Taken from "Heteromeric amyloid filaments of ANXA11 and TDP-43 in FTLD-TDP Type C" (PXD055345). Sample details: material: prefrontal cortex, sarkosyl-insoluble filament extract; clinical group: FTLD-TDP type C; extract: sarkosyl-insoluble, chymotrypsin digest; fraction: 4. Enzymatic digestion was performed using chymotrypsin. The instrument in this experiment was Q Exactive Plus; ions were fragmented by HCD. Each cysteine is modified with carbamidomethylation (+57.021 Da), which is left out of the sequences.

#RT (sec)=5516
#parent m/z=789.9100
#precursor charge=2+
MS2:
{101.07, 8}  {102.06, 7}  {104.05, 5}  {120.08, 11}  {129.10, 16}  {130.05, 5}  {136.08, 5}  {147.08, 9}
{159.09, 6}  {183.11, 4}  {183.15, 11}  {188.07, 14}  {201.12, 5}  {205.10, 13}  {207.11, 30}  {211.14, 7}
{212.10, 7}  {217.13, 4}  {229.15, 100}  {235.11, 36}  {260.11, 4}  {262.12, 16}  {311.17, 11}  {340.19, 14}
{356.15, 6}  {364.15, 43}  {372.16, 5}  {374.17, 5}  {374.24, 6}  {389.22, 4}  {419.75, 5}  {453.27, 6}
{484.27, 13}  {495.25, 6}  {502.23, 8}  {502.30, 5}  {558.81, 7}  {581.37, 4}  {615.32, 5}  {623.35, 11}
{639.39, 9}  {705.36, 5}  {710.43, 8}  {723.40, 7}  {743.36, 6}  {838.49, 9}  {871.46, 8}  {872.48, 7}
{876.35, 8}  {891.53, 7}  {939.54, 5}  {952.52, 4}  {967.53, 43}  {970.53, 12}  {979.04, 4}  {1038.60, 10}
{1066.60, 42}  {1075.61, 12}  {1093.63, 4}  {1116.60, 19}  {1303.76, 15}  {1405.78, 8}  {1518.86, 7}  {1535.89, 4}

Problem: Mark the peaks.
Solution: 101.07 [imm. Q] | 102.06 [imm. E] | 120.08 [imm. F] | 130.05 [y1-NH3] | 147.08 [y1] | 207.11 [a2] | 235.11 [b2] | 364.15 [b3] | 374.17 [int PFE] | 374.24 [y3] | 502.23 [int PFEQ] | 502.30 [y4] | 558.81 [y9 2+] | 872.48 [y7] | 1116.60 [y9]

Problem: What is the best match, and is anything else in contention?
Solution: SFEVPFEQIQKVQ
ID confidence: high

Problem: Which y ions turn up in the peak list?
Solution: y1, y3, y4, y7 and y9.